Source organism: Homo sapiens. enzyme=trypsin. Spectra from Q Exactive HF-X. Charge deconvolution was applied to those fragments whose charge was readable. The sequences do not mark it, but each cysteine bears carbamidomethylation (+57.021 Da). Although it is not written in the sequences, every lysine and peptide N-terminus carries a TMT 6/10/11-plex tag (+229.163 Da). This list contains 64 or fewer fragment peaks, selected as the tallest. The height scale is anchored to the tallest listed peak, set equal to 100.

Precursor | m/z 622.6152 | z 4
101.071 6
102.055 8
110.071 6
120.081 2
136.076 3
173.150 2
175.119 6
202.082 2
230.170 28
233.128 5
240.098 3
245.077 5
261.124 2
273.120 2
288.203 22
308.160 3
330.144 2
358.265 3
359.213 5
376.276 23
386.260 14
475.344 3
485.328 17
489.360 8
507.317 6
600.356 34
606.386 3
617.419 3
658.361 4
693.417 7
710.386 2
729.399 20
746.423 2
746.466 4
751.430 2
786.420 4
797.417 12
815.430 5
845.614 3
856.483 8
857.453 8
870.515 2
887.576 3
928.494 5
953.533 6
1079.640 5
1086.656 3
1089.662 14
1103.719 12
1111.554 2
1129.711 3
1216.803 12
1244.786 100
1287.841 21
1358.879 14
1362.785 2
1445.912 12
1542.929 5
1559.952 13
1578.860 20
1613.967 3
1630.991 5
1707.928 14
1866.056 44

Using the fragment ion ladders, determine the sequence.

The precursor is at m/z 622.6152, its charge is 4+, and its neutral mass is 2486.432 Da.

Stepping through the y ions from the C-terminus, beginning from water plus a proton (19.018):
y1 376.276: +357.258 = K(+229.16)
y2 489.360: +113.084 = L/I
y3 617.419: +128.059 = Q
y4 746.466: +129.047 = E
y5 1103.719: +357.253 = K(+229.16)
y6 1216.803: +113.084 = L/I
y7 1287.841: +71.038 = A
y8 1358.879: +71.038 = A
y9 1445.912: +87.033 = S
y10 1559.952: +114.040 = N
y11 1630.991: +71.039 = A
Remaining mass between the last y ion and MH+: 856.45 = a stretch of undetermined residues

From a start of one proton (1.007), the b ions read from the N-terminal end:
b? 386.260: +385.253 = maybe R, or G + V, after taking off the terminal +229.16; order not shown
b? 485.328: +99.068 = V
b? 600.356: +115.028 = D
b? 729.399: +129.043 = E
b? 857.453: +128.054 = Q
b? 928.494: +71.041 = A

That gives <385.253>VDEQANSAALKEQLK; these steps do not settle the rest. Any L could be I.

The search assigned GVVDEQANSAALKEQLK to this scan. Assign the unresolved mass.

Gap 385.253 -> (tmt)-GV (385.253)
Peptide mass: 2486.431 Da (calculated).

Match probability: 99%
Assignments: 376.28 is y(1), 489.36 is y(2), 617.42 is y(3), 746.47 is y(4), 1103.72 is y(5), 1216.80 is y(6), 1287.84 is y(7), 1358.88 is y(8), 1445.91 is y(9), 1559.95 is y(10), 1630.99 is y(11), 386.26 is b(2), 485.33 is b(3), 600.36 is b(4), 729.40 is b(5), 857.45 is b(6), 928.49 is b(7), 1542.93 is y(10)-17, 1613.97 is y(11)-17, 1111.55 is b(9)-18, 358.27 is a(2), 273.12 is int. ANS, 101.07 is Q immonium, 102.06 is E immonium, 230.17 is tag ion